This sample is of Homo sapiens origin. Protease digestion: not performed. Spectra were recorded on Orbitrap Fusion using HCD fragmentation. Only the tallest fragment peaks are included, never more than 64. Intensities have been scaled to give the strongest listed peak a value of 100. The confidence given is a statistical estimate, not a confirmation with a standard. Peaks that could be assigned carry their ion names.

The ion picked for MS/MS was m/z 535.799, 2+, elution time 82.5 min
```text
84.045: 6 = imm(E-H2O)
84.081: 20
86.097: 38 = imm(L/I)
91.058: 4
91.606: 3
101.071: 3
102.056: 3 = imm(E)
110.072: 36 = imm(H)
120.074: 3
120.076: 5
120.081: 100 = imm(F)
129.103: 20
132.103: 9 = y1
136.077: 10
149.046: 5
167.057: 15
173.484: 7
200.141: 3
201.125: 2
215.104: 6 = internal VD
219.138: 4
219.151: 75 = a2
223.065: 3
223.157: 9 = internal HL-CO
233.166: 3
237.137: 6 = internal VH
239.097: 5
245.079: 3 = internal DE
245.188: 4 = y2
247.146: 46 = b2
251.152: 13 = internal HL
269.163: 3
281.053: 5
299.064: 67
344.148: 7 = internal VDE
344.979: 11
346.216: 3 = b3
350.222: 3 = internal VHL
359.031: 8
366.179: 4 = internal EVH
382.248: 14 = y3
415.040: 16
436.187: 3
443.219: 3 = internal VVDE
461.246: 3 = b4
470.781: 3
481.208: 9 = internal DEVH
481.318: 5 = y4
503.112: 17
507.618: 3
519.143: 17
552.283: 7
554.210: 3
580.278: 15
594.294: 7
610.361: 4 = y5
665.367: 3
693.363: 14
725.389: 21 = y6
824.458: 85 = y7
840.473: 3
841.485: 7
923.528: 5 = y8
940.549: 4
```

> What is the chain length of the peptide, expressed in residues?
Length: 9 residues.

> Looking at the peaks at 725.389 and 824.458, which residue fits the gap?
Here the gap is 99.069, a match for valine (V) with its residue mass of 99.068.

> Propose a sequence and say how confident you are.
FVVDEVHLI
ID confidence: confident, 99%
Next best: none

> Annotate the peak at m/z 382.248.
m/z 382.248 corresponds to y3, i.e. the last 3 residues (HLI), charge 1+.